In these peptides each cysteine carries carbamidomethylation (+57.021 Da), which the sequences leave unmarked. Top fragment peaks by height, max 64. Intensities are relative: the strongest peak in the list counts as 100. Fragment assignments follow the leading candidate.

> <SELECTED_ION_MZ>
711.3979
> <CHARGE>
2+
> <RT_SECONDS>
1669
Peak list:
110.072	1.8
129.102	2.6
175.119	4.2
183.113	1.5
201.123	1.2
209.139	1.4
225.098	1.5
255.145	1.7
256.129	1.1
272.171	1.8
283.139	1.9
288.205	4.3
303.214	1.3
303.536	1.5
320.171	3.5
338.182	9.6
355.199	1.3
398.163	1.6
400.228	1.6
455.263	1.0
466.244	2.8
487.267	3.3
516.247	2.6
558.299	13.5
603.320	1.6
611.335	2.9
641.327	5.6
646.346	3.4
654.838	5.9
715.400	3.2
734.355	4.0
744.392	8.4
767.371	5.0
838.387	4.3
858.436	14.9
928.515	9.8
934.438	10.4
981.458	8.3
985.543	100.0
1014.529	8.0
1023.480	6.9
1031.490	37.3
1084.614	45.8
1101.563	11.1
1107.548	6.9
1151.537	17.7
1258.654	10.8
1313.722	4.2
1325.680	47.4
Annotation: 985.543 (y9); 1084.614 (y10); 928.515 (y8); 338.182 (b3); 288.205 (y2); 175.119 (y1); 320.171 (b3-18); 646.346 (y12-17^2+); 715.400 (y6); 611.335 (y11^2+); 110.072 (immonium H); 225.098 (internal-SH); 183.113 (b2-18); 201.123 (b2)
Proposed peptide: LSHVGNVNLAELR
Match confidence: 99%
Alternative assignments: none close
Modified residues: none | Elemental formula: C61H104N20O19 | Calculated mass: 1420.7787 Da | Backbone bonds with an ion: 7 of 12 | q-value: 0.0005 | Protein match: Uncharacterized protein (CHLRE_02g142206v5, A0A2K3E4D4) | Observed mass: 1420.781 Da
Likely interfering peptide: SVDSVGGEGGLASGVNSVASQPR (3+, m/z 710.69): 272.171 (y2); 400.228 (y3); 558.299 (y5); 858.436 (y8); 1014.529 (y10); 1101.563 (y11)

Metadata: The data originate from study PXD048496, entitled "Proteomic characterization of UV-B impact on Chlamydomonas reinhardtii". Species sampled: Chlamydomonas reinhardtii. Conditions of this sample: material: cells, membrane-enriched pellet; treatment: control (UV-B blocked); time: 16 h; medium: High Salt Medium. The peptides result from digestion with trypsin. Data were collected on Q Exactive HF.